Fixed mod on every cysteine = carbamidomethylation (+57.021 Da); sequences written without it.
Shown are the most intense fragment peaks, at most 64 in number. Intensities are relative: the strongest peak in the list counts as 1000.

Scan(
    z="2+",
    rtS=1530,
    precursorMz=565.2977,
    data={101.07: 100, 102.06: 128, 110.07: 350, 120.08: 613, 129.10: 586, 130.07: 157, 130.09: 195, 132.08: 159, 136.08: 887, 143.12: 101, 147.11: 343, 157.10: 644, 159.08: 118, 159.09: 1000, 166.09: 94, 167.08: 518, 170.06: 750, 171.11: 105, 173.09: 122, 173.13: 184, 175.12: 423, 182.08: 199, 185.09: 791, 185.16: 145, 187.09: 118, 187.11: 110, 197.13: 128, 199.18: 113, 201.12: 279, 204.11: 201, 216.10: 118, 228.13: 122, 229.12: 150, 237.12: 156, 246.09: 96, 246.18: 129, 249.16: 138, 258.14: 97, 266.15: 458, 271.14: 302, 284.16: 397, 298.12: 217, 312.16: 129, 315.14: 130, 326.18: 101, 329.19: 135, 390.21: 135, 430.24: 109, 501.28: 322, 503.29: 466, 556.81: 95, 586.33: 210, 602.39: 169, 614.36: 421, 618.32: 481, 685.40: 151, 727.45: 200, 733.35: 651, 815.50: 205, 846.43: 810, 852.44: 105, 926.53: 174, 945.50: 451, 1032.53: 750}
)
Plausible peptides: {"PSVLDDLSQR": "firm, 99%"}
PTMs: none
Elemental formula: C47H80N14O18
Precursor error: +3.0 ppm
Matched intensity: 38%
Protein match: Multifunctional protein URA2 (URA2, P07259)
Protein positions: 277-286
Observed mass: 1128.581 Da
Cleavage: one end was not made by the enzyme
Order not shown by the fragments: S8-Q9
Peak labels: Imm-Q (101.07), a2 (157.10), b2-H2O (167.08), y1 (175.12), b2 (185.09), b3-H2O (266.15), b3 (284.16), y3 (390.21), y4 (503.29), y5 (618.32), y6 (733.35), y7 (846.43), y8 (945.50), y9 (1032.53)

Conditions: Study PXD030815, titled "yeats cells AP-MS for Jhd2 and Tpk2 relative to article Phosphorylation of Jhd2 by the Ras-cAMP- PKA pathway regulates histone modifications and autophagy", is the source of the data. The sample was sourced from Saccharomyces cerevisiae. Recorded for this sample: material: affinity-purified protein complexes from cell lysate; medium: YPD rich medium; time: grown to OD600 1.0; extract: anti-FLAG or IgG bead affinity purification, on-bead trypsin digest. The proteins had been digested by trypsin. Precursors were fragmented using HCD; instrument: Q Exactive HF.